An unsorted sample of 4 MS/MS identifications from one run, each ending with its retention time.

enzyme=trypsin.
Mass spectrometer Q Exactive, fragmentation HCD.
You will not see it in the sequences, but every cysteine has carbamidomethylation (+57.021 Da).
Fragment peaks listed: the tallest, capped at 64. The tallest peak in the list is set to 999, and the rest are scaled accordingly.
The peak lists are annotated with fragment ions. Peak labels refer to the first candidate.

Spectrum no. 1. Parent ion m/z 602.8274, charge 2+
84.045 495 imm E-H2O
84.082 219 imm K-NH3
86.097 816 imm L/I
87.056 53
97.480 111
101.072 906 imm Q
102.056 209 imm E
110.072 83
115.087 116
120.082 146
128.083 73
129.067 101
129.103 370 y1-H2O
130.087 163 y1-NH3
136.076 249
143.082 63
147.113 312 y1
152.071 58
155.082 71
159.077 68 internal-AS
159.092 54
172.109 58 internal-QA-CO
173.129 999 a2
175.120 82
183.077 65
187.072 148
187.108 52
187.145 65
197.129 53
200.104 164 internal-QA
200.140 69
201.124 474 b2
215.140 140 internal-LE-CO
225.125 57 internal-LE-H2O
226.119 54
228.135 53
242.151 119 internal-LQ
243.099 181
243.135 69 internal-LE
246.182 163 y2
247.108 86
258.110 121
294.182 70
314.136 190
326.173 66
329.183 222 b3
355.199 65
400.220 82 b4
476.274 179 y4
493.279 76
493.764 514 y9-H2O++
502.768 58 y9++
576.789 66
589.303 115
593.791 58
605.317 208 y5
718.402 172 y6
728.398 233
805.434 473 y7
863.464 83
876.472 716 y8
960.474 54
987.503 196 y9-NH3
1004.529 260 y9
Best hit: SLQASLETEVK
Chance of being right: 99%
tR = 58.2 min

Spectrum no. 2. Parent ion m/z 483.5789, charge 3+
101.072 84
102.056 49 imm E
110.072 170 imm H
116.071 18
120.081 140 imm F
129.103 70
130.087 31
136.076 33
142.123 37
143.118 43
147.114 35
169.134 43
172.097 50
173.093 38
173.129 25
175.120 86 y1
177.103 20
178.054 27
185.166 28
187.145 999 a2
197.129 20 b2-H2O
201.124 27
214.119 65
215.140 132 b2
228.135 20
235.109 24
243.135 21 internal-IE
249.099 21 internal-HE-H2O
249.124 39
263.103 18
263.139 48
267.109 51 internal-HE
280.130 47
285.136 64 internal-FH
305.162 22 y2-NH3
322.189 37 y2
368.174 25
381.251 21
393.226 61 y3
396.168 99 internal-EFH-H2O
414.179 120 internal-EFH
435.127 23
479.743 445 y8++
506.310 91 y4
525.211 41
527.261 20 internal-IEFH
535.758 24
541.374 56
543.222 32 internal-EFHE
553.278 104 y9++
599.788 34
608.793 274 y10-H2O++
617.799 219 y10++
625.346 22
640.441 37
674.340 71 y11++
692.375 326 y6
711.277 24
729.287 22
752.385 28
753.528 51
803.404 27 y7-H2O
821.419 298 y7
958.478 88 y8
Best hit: TIEFHEGELAFR
Chance of being right: 99%
tR = 66.9 min

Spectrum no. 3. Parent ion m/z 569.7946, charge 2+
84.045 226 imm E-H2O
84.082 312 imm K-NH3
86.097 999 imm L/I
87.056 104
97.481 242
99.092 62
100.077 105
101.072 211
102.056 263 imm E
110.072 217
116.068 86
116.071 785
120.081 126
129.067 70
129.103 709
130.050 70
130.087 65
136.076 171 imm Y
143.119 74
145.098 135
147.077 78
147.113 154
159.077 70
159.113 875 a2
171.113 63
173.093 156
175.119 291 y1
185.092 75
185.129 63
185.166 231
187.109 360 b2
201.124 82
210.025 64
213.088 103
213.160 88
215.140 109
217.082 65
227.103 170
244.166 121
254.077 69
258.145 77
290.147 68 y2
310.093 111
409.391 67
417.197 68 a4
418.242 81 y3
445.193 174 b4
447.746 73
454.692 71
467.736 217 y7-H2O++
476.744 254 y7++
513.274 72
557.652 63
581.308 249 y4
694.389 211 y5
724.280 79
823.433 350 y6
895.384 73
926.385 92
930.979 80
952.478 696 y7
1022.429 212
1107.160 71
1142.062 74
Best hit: SVEEIYKDR
Chance of being right: 99%
tR = 43.6 min

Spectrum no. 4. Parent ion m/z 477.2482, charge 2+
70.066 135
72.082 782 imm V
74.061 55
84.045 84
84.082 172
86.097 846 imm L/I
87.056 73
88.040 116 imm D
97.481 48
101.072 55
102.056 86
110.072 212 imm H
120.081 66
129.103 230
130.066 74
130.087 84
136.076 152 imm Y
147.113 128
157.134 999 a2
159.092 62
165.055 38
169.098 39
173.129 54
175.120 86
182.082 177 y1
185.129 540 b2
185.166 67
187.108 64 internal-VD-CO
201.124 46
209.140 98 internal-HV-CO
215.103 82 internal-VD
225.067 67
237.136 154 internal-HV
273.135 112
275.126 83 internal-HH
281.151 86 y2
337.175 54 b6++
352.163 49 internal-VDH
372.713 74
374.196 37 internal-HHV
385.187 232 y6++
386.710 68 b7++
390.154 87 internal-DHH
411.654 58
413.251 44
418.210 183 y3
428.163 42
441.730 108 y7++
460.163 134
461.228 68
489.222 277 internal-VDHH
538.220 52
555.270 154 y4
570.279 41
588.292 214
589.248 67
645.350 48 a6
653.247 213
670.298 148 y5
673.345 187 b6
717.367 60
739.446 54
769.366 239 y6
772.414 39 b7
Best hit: ALVDHHVY
Chance of being right: 99%
tR = 42.5 min